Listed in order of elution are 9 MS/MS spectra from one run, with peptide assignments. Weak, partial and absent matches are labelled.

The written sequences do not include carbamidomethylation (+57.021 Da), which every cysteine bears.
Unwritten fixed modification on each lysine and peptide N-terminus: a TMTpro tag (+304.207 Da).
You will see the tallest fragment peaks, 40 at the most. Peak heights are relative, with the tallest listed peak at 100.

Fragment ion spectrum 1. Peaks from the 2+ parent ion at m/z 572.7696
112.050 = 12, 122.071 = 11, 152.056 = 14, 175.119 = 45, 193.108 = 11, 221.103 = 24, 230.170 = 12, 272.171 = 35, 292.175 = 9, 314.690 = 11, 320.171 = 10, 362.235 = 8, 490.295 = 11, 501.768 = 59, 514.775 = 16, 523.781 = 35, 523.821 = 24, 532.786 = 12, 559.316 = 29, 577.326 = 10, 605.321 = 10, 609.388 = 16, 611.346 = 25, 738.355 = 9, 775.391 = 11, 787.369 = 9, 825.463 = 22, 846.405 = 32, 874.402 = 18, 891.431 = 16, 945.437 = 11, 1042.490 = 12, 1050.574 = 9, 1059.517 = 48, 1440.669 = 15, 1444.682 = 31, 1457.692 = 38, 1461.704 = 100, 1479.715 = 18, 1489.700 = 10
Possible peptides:
* NGETS(+79.97)PR [probable, 85%]
* NGET(+79.97)SPR [outside chance, 10%]
The fragments leave the site open.
Mods: phosphorylation on S5
Calculated mass: 1143.5246 Da
Precursor mass error: +0.0 ppm
Bonds covered: 3 of 6
Protein: Gamma-adducin (Add3, Q9QYB5)
Position in protein: 457-463
Stretches of unproven order: N1-E3, T4-S5
Assignments under the best match: 175.119 is y1; 272.171 is y2; 523.781 is prec-H3PO4^2; 577.326 is a3; 605.321 is b3; 775.391 is b5-H3PO4

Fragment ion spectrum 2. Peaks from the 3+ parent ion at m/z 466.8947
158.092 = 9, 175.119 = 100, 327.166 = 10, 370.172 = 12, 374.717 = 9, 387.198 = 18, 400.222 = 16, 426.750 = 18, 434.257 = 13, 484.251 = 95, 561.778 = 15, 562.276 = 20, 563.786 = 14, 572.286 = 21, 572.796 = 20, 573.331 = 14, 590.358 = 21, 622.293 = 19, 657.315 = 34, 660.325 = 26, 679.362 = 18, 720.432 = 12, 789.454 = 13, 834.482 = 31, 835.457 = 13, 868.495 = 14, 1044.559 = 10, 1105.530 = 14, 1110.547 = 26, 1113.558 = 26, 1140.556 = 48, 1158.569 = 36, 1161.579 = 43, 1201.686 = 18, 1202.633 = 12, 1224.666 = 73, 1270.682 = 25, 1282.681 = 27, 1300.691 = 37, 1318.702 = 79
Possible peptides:
* ERASS(+79.97)PPDR [secure, 99%]
Mods: phosphorylation on S5
Calculated mass: 1397.6625 Da
Precursor mass error: -0.2 ppm
Bonds covered: 6 of 8
Protein: Arginine and glutamate-rich protein 1 (Arglu1, Q3UL36)
Position in protein: 71-79
Stretches of unproven order: A3-S4, P7-D8
Assignments: 158.092 is y1-NH3; 175.119 is y1; 370.172 is y3-NH3; 374.717 is b4^2; 387.198 is y3; 434.257 is b1; 484.251 is y4; 573.331 is b2-NH3; 590.358 is b2

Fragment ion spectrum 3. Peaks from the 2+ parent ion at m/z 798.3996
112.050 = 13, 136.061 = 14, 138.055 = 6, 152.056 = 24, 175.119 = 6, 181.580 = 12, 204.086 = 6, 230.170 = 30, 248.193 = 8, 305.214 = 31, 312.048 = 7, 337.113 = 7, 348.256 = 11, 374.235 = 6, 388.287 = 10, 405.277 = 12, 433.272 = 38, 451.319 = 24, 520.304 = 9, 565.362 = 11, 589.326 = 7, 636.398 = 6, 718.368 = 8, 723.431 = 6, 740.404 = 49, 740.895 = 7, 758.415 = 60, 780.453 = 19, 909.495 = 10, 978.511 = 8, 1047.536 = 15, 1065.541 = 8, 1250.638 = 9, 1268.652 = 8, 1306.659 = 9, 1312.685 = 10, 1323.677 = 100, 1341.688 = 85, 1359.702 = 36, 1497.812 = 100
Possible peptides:
* QSS(+79.97)EGSANK [secure, 98%]
Mods: phosphorylation on S3
Calculated mass: 1594.7849 Da
Precursor mass error: -0.2 ppm
Bonds covered: 8 of 8
Protein: ERBB receptor feedback inhibitor 1 (Errfi1, Q99JZ7)
Position in protein: 366-374
Stretches of unproven order: none
Assignments: 305.214 is tag ion; 405.277 is a1; 433.272 is b1; 451.319 is y1; 520.304 is b2; 565.362 is y2; 589.326 is b3-H3PO4; 636.398 is y3; 718.368 is b4-H3PO4; 723.431 is y4; 780.453 is y5; 909.495 is y6; 978.511 is y7-H3PO4; 1065.541 is y8-H3PO4

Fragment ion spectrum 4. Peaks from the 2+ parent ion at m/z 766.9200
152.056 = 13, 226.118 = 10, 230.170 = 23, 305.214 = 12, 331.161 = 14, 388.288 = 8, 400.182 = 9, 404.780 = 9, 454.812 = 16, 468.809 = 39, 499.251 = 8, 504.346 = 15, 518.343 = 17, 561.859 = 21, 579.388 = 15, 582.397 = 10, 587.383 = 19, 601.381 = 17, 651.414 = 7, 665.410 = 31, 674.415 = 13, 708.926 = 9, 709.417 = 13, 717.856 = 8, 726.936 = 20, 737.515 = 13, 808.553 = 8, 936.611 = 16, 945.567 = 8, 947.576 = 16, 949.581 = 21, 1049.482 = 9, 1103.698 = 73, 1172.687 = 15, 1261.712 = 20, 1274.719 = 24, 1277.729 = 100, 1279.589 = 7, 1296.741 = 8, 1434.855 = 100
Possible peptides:
* KAQVS(+79.97)PQS [secure, 98%]
Mods: phosphorylation on S5
Calculated mass: 1531.8257 Da
Precursor mass error: -0.1 ppm
Bonds covered: 5 of 7
Protein: Serine/arginine repetitive matrix protein 1 (Srrm1, Q52KI8)
Position in protein: 939-946
Stretches of unproven order: P6-S8
Assignments: 305.214 is tag ion; 331.161 is y3; 400.182 is y4-H3PO4; 499.251 is y5-H3PO4; 518.343 is b4^2; 601.381 is b6-H3PO4^2; 665.410 is b7-H3PO4^2; 737.515 is b1; 808.553 is b2; 936.611 is b3

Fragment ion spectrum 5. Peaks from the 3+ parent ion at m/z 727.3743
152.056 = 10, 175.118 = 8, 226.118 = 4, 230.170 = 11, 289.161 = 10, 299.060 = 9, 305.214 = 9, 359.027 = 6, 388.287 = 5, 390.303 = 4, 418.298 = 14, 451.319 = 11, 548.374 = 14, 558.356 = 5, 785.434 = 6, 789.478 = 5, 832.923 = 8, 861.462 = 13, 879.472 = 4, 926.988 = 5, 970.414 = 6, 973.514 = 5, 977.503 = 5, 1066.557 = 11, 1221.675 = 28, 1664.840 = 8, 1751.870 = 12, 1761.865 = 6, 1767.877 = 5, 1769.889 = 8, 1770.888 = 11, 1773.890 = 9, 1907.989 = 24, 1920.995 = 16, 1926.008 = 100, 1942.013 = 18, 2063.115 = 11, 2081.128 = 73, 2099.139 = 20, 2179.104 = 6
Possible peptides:
* LAS(+79.97)TSDIEEKENR [uncertain, 60%]
* LASTS(+79.97)DIEEKENR [outside chance, 20%]
* LAST(+79.97)SDIEEKENR [outside chance, 10%]
The fragments leave the site open.
Protein: Protein phosphatase 1 regulatory subunit 12A (Ppp1r12a, Q9DBR7)
Position in protein: 505-517
Assignments under the best match: 175.118 is y1; 289.161 is y2; 305.214 is tag ion; 390.303 is a1; 418.298 is b1; 558.356 is b3-H3PO4; 832.923 is y12-H3PO4^2; 861.462 is b6-H3PO4; 1221.675 is y7; 1664.840 is y12-H3PO4; 1907.989 is b12-H3PO4

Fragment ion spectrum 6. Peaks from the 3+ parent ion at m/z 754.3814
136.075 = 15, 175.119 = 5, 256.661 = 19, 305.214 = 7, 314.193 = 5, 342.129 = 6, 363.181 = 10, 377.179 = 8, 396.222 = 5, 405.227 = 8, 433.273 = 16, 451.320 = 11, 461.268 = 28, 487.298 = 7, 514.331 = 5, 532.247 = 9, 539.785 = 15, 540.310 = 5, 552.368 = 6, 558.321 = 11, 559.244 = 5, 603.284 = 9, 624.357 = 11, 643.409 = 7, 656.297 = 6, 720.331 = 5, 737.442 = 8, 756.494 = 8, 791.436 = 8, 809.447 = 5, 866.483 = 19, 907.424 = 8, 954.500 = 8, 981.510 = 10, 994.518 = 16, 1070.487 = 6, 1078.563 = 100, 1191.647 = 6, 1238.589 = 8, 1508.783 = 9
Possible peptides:
* SS(+79.97)PPPGYIPDELHQIAR [favoured, 75%]
* S(+79.97)SPPPGYIPDELHQIAR [outside chance, 25%]
The fragments leave the site open.
Protein: mitogen-activated protein kinase kinase kinase (Map3k2, G5E8L8)
Position in protein: 163-179
Assignments under the best match: 136.075 is immonium Y; 175.119 is y1; 305.214 is tag ion; 342.129 is PDE internal; 461.268 is b2-H3PO4; 487.298 is y4; 539.785 is y9^2; 558.321 is b3-H3PO4; 559.244 is b2; 624.357 is y5; 656.297 is b3; 720.331 is PDELHQ internal; 737.442 is y6; 809.447 is b6-H3PO4; 866.483 is y7; 907.424 is b6; 981.510 is y8; 1070.487 is b7; 1078.563 is y9; 1191.647 is y10; 1508.783 is y13

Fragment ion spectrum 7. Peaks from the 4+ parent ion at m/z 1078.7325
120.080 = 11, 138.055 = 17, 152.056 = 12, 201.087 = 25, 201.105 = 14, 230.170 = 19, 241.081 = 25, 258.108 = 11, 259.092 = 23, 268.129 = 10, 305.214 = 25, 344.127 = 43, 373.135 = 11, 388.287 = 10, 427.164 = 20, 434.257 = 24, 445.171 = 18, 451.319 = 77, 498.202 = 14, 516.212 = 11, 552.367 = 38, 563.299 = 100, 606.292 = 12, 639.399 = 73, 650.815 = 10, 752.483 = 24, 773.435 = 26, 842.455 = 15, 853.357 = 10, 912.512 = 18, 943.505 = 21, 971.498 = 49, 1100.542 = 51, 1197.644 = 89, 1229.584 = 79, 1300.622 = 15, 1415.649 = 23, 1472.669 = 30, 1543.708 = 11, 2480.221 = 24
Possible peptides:
* EEPLS(+79.97)EEEADGAELEAEEEEPMDTAPSTCLSTK [secure, 99%]
Mods: phosphorylation on S5
Calculated mass: 4310.8992 Da
Precursor mass error: +0.4 ppm
Bonds covered: 9 of 32
Protein: DNA-directed RNA polymerase III subunit RPC5 (Polr3e, Q9CZT4)
Position in protein: 499-531
Stretches of unproven order: P3-L4, S5-A25, P26-T28
Assignments: 201.087 is EA internal; 241.081 is EE-H2O internal; 258.108 is GAE internal; 259.092 is EE internal; 305.214 is tag ion; 344.127 is PMD internal; 373.135 is EADG internal; 434.257 is b1; 445.171 is PMDT internal; 451.319 is y1; 516.212 is PMDTA internal; 552.367 is y2; 563.299 is b2; 639.399 is y3; 752.483 is y4; 773.435 is b4; 842.455 is b5-H3PO4; 912.512 is y5; 971.498 is b6-H3PO4; 1100.542 is b7-H3PO4; 1197.644 is y8; 1229.584 is b8-H3PO4; 1300.622 is b9-H3PO4; 1415.649 is b10-H3PO4; 1472.669 is b11-H3PO4; 1543.708 is b12-H3PO4

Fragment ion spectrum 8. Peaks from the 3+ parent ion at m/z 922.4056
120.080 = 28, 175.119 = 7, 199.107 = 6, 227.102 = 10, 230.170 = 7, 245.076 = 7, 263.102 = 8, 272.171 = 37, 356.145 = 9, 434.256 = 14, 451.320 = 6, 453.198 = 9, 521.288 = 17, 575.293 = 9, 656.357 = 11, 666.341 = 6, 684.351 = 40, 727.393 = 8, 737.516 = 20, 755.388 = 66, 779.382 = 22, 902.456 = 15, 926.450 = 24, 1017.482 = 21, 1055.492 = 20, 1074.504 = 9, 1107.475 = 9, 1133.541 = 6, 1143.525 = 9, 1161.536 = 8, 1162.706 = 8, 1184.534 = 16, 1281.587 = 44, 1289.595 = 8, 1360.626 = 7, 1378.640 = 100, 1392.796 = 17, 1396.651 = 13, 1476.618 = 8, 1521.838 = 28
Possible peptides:
* ESYAFDGSQPPEEFGFSFS(+79.97)PR [favoured, 80%]
* ESYAFDGSQPPEEFGFS(+79.97)FSPR [outside chance, 15%]
The fragments leave the site open.
Protein: HCLS1-associated protein X-1 (Hax1, O35387)
Position in protein: 51-71
Assignments under the best match: 120.080 is immonium F; 175.119 is y1; 199.107 is PE-CO internal; 227.102 is PE internal; 263.102 is FD internal; 272.171 is y2; 356.145 is PEE internal; 434.256 is b1; 453.198 is PPEE internal; 521.288 is b2; 575.293 is y5-H3PO4; 656.357 is a3; 666.341 is b3-H2O; 684.351 is b3; 727.393 is a4; 755.388 is b4; 779.382 is y7-H3PO4; 902.456 is b5; 926.450 is y8-H3PO4; 1017.482 is b6; 1055.492 is y9-H3PO4; 1074.504 is b7; 1133.541 is a8; 1143.525 is b8-H2O; 1161.536 is b8; 1184.534 is y10-H3PO4; 1281.587 is y11-H3PO4; 1289.595 is b9; 1378.640 is y12-H3PO4; 1476.618 is y12

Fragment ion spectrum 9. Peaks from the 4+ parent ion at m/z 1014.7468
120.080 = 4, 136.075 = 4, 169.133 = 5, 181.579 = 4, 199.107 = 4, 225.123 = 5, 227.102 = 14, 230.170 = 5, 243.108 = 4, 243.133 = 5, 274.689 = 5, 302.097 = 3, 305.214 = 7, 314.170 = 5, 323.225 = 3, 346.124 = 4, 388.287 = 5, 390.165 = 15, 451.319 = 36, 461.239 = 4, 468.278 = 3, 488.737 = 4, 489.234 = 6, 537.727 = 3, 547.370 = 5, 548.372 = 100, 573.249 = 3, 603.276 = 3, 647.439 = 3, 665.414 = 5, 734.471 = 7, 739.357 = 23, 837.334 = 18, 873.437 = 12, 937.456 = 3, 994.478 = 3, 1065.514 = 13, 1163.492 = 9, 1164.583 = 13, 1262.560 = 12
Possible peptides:
* YS(+79.97)SDPTGAVTEDNIDDAFLPVPEYVNQSVPK [uncertain, 45%]
* YSS(+79.97)DPTGAVTEDNIDDAFLPVPEYVNQSVPK [uncertain, 45%]
The fragments leave the site open.
Protein: Epidermal growth factor receptor (Egfr, Q01279)
Position in protein: 1069-1099
Assignments under the best match: 120.080 is immonium F; 136.075 is immonium Y; 199.107 is PT internal; 227.102 is PE internal; 243.108 is NQ internal; 274.689 is y2^2; 302.097 is DDA internal; 305.214 is tag ion; 346.124 is TED internal; 390.165 is PEY internal; 451.319 is y1; 468.278 is b1; 489.234 is VPEY internal; 548.372 is y2; 603.276 is PEYVN internal; 647.439 is y3; 734.471 is y4; 739.357 is b4-H3PO4; 837.334 is b4; 937.456 is b6-H3PO4; 994.478 is b7-H3PO4; 1065.514 is b8-H3PO4; 1163.492 is b8; 1164.583 is b9-H3PO4; 1262.560 is b9

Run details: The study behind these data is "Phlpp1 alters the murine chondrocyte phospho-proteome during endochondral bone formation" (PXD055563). Organism(s): Mus musculus. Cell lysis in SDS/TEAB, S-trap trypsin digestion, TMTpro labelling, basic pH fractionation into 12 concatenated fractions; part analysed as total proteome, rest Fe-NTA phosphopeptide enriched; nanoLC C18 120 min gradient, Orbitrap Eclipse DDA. The proteins had been digested by trypsin.